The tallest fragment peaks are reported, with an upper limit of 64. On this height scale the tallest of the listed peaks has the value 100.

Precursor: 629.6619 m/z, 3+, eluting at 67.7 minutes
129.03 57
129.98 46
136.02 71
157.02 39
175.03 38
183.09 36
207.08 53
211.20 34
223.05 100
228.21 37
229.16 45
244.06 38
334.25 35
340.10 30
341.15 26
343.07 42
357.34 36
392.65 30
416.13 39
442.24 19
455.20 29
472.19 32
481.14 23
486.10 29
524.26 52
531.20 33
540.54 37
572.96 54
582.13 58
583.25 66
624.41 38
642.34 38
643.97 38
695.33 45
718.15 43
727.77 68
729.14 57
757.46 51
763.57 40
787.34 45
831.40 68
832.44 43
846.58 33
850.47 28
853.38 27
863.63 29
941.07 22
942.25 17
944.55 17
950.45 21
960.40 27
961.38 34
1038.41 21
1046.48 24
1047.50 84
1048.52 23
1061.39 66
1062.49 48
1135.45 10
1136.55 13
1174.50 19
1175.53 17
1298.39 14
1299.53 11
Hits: {"QEVQDILTELDEQKAK": "fairly high", "QVEQDILTELDEQKAK": "very low"}
Modified residues: none
Formula: C80H135N21O31
Calculated mass: 1885.9633 Da
Intensity explained: 21%
Order not shown by the fragments: Q1-I6, D11-K16
What each peak is (top candidate): y1-H2O (129.03), b3-NH3 (340.10), b8-H2O(2+) (455.20), y8(2+) (481.14), y9(2+) (531.20), y6 (718.15), y7 (831.40), y7 isotope (832.44), y8 (960.40), b9-H2O (1038.41), y9 (1061.39), y9 isotope (1062.49), y10 (1174.50), y10 isotope (1175.53)

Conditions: Species sampled: Xenopus laevis. Experimental condition: material: egg extract; extract: biotinylated H3.3 N-terminal tail peptide pull-down, streptavidin beads. Digest: trypsin. Which instrument and fragmentation? Orbitrap Fusion and HCD. Fragment masses are of low resolution, good to about 0.5 m/z.